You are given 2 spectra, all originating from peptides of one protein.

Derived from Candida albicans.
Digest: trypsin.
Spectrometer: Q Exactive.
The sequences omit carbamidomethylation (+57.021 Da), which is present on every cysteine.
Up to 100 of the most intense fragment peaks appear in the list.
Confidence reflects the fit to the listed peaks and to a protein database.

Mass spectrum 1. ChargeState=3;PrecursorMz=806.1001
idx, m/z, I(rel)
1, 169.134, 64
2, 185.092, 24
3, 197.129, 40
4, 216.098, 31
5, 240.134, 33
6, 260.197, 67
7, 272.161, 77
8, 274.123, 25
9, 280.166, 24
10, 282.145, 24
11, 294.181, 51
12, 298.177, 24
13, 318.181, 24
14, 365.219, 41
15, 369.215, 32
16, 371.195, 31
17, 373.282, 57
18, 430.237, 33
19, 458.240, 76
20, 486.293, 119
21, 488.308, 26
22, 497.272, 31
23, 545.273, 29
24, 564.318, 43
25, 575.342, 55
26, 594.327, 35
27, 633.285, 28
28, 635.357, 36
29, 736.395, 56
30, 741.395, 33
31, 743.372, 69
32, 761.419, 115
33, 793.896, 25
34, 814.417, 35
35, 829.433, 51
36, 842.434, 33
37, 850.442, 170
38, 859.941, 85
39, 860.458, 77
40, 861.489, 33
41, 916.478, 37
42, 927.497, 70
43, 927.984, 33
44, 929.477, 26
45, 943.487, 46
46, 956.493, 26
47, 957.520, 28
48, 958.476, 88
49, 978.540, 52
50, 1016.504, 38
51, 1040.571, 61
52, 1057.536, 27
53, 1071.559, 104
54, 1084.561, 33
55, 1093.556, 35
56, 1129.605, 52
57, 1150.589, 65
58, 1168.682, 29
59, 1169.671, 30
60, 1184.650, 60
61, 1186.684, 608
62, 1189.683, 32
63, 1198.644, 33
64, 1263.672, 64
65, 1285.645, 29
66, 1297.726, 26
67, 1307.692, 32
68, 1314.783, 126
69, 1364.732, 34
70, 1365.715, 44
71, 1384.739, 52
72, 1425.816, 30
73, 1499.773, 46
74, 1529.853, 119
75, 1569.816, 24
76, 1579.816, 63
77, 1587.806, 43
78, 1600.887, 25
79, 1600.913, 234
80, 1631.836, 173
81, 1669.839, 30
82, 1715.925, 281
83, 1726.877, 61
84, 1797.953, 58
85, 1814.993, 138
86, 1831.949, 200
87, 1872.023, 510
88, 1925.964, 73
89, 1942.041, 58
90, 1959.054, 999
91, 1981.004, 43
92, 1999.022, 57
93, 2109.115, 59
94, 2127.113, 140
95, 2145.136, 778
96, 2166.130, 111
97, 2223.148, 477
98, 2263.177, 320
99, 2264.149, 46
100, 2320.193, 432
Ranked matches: {"TGIWSGVDASQKPTKVWSDILK": 0.99}
Fragment ions: SQ internal = 216.098; y2 = 260.197; b3 = 272.161; y3 = 373.282; b4 = 458.240; y4 = 488.308; b5 = 545.273; y5 = 575.342; y6 = 761.419; b18-NH3^2+ = 956.493; y20^2+ = 1129.605; y10-H2O = 1168.682; y10-NH3 = 1169.671; y10 = 1186.684; y11 = 1314.783; y12-NH3 = 1425.816; y13 = 1529.853; y14 = 1600.913; y15 = 1715.925; y16 = 1814.993; y17 = 1872.023; y18-NH3 = 1942.041; y18 = 1959.054; y19-H2O = 2127.113; y19 = 2145.136
Likely also present: DLAAIISSVPQDQQK (2+, m/z 806.93): b4 = 371.195; y6 = 743.372; y7 = 842.434; y9 = 1016.504; y13 = 1384.739

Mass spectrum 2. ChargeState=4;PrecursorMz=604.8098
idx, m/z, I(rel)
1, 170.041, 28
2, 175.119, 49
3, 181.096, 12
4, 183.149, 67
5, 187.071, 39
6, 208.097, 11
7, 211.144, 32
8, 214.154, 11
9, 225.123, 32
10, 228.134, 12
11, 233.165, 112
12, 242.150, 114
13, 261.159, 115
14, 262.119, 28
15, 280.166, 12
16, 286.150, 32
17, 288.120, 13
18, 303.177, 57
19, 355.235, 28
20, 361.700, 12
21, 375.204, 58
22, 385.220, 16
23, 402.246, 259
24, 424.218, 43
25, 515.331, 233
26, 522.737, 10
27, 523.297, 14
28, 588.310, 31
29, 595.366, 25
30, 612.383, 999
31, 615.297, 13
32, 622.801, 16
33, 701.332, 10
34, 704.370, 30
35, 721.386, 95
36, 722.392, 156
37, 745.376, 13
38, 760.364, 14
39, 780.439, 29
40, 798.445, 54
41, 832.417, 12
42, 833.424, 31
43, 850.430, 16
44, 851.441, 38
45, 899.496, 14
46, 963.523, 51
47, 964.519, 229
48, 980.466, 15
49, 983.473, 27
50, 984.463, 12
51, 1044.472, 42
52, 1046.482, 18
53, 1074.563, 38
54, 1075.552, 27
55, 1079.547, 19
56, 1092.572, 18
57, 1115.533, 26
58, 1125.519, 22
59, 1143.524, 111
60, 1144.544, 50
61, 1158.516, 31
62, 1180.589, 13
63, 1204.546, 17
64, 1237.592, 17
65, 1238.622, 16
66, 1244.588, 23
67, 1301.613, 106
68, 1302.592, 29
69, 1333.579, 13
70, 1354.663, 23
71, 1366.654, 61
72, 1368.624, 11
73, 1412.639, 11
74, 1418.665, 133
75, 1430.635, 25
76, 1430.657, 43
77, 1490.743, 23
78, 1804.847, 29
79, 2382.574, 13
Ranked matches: {"LFNPPKKDM[+15.9949]TDDVTGEPLVQR": 0.99}
Fragment ions: y1 = 175.119; PL-CO internal = 183.149; GE internal = 187.071; PL internal = 211.144; VQ internal = 228.134; a2 = 233.165; b2 = 261.159; FN internal = 262.119; y2-NH3 = 286.150; TGE internal = 288.120; y2 = 303.177; b3 = 375.204; y3-NH3 = 385.220; y3 = 402.246; y4 = 515.331; y5 = 612.383; y7-H2O = 780.439; y7 = 798.445; y8 = 899.496; b12-CH4SO = 1354.663; b12 = 1418.665; b16 = 1804.847

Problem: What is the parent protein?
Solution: Adenylate kinase (ADK1, Q5A4Q1).

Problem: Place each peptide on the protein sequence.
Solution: LFNPPKKDMTDDVTGEPLVQR (174-194), TGIWSGVDASQKPTKVWSDILK (223-244).

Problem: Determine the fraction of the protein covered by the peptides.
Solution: The covered part amounts to 43 of 249 residues (17%).